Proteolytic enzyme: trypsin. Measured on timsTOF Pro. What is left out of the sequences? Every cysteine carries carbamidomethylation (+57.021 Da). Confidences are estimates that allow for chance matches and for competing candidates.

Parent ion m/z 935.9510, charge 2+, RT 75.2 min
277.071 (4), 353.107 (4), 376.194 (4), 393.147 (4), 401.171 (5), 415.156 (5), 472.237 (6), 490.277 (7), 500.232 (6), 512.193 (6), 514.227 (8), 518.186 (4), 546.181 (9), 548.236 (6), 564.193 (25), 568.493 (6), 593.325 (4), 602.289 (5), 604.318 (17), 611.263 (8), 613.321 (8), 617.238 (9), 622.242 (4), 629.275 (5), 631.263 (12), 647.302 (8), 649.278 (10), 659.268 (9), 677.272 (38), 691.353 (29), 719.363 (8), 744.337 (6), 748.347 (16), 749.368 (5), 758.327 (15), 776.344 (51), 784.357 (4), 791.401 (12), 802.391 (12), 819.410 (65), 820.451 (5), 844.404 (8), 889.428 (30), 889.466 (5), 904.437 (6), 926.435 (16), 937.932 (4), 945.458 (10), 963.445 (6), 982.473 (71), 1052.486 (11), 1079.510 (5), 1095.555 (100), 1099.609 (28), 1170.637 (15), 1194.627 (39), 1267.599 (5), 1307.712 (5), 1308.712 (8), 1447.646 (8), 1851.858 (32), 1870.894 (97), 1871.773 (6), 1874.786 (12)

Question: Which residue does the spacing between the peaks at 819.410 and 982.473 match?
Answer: A residue mass of 163.063, that of tyrosine (Y), matches the observed gap of 163.063.

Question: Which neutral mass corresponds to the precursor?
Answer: Subtract 1.00728 from the m/z and multiply the result by 2: 1869.887 Da.

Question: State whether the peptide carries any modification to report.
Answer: None to report.

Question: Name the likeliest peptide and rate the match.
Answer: FEDGDLVLYQSNAMLR - near certain

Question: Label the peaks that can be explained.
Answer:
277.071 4 unassigned
353.107 4 unassigned
376.194 4 unassigned
393.147 4 unassigned
401.171 5 unassigned
415.156 5 unassigned
472.237 6 unassigned
490.277 7 y4
500.232 6 unassigned
512.193 6 unassigned
514.227 8 unassigned
518.186 4 unassigned
546.181 9 b5-H2O
548.236 6 unassigned
564.193 25 b5
568.493 6 unassigned
593.325 4 unassigned
602.289 5 unassigned
604.318 17 y5
611.263 8 unassigned
613.321 8 unassigned
617.238 9 unassigned
622.242 4 unassigned
629.275 5 unassigned
631.263 12 unassigned
647.302 8 unassigned
649.278 10 a6
659.268 9 b6-H2O
677.272 38 b6
691.353 29 y6
719.363 8 unassigned
744.337 6 unassigned
748.347 16 a7
749.368 5 unassigned
758.327 15 b7-H2O
776.344 51 b7
784.357 4 unassigned
791.401 12 unassigned
802.391 12 y7-NH3
819.410 65 y7
820.451 5 unassigned
844.404 8 unassigned
889.428 30 b8
889.466 5 unassigned
904.437 6 unassigned
926.435 16 unassigned
937.932 4 unassigned
945.458 10 unassigned
963.445 6 unassigned
982.473 71 y8
1052.486 11 b9
1079.510 5 unassigned
1095.555 100 y9
1099.609 28 unassigned
1170.637 15 unassigned
1194.627 39 y10
1267.599 5 unassigned
1307.712 5 y11
1308.712 8 y11 isotope
1447.646 8 unassigned
1851.858 32 unassigned
1870.894 97 precursor
1871.773 6 unassigned
1874.786 12 unassigned

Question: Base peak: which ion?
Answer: m/z 1095.555 = y9; the last 9 residues (LYQSNAMLR), charge 1+.

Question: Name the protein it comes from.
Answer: Glutathione S-transferase (LOC113047821, A0A6P6JYM4, Carassius auratus), residues 56 to 71 (not unique: other genes encoding it, 17).

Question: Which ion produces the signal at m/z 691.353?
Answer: The ion observed at m/z 691.353 is y6. It represents the last 6 residues (SNAMLR), charge 1+.

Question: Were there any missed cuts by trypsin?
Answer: No, none.